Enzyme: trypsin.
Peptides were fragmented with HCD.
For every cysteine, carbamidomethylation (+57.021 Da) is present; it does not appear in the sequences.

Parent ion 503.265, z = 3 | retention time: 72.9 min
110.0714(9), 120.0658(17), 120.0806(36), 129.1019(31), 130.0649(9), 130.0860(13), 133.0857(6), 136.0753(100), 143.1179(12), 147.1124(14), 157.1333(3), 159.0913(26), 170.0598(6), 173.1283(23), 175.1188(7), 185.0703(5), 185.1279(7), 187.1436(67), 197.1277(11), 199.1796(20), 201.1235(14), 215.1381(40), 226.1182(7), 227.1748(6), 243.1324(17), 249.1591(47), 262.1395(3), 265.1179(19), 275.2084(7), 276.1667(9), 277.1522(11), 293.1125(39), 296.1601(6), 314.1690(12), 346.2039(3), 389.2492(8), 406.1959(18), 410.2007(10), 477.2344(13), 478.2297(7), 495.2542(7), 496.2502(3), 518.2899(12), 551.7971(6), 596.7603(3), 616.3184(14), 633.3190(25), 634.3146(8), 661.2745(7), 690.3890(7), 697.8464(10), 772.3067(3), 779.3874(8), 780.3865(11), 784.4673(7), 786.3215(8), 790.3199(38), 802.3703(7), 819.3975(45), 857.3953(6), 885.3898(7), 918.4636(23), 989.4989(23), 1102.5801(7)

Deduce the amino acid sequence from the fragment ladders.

Neutral precursor mass: 1506.773 Da, from m/z 503.265 at charge 3+.

Here is the y series, read from the C-terminus and starting from water plus a proton (19.018):
y1 147.1124: +128.0946 = K
y2 275.2084: +128.0960 = K
y3 389.2492: +114.0408 = N
y4 518.2899: +129.0407 = E
y5 633.3190: +115.0291 = D
y6 819.3975: +186.0785 = W
y7 918.4636: +99.0661 = V
y8 989.4989: +71.0353 = A
y9 1102.5801: +113.0812 = L/I
Step from the final y ion to the whole peptide (MH+): 405.20 = a stretch that the mass alone does not identify

b ladder from the N-terminus, baseline proton = 1.007:
b2 277.1522: +276.1449 = possibly L/I + Y
b3 406.1959: +129.0437 = E

So far the sequence reads (276.1449 Da)ELAVWDENKK, with masses in place of the unread parts. L is written for L/I.

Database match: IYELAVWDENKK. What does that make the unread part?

276.1449: IY, 276.147 by calculation
Total: 1506.772 Da calculated, 1506.773 Da from the precursor.

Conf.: 99%
Interpreted peaks: 136.08 (Y immonium), 249.16 (a2), 819.40 (y6), 215.14 (int EL-CO), 293.11 (int YE), 129.10 (y1-H2O), 159.09 (W immonium), 633.32 (y5), 989.50 (y8), 918.46 (y7), 265.12 (int YE-CO), 406.20 (b3), 243.13 (int EL), 147.11 (y1), 616.32 (y10++), 130.09 (y1-NH3), 477.23 (int YELA), 314.17 (int ELA), 518.29 (y4), 277.15 (b2), 697.85 (y11++), 410.20 (y6++), 389.25 (y3), 802.37 (y6-NH3), 185.13 (int LA), 1102.58 (y9), 495.25 (y8++), 275.21 (y2), 551.80 (y9++), 296.16 (int ELA-H2O), 157.13 (int LA-CO)